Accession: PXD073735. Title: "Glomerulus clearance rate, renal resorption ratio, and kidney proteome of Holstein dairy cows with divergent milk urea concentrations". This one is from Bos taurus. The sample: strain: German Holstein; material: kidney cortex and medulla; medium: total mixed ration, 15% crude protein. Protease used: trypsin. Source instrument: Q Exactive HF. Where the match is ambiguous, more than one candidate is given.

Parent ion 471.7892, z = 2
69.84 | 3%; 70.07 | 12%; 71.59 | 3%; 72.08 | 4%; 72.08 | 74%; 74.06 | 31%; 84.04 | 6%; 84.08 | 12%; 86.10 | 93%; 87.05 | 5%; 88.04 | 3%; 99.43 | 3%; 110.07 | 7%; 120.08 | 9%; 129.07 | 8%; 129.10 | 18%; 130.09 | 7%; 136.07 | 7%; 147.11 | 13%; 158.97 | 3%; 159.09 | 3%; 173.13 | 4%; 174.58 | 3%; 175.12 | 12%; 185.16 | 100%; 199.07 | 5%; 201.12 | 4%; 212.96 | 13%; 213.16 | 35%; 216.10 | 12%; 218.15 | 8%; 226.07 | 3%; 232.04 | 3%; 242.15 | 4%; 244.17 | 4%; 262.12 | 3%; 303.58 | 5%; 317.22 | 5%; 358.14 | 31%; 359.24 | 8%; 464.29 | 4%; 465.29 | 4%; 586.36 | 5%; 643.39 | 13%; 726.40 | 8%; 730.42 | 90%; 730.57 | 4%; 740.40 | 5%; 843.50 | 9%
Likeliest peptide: VLSGNLALR, 0.99
PTMs: none
Backbone bonds with an ion: 6 of 8
Source protein: Transmembrane protein 177 (TMEM177, E1BDP4)
Residues whose order the peaks leave open: N5-L6, A7-L8
Identified fragments:
175.12	y1
359.24	y3
586.36	y5
643.39	y6
730.42	y7
843.50	y8
213.16	b2
185.16	a2
173.13	int LS-CO
201.12	int LS
72.08	V immonium
86.10	L/I immonium
87.05	N immonium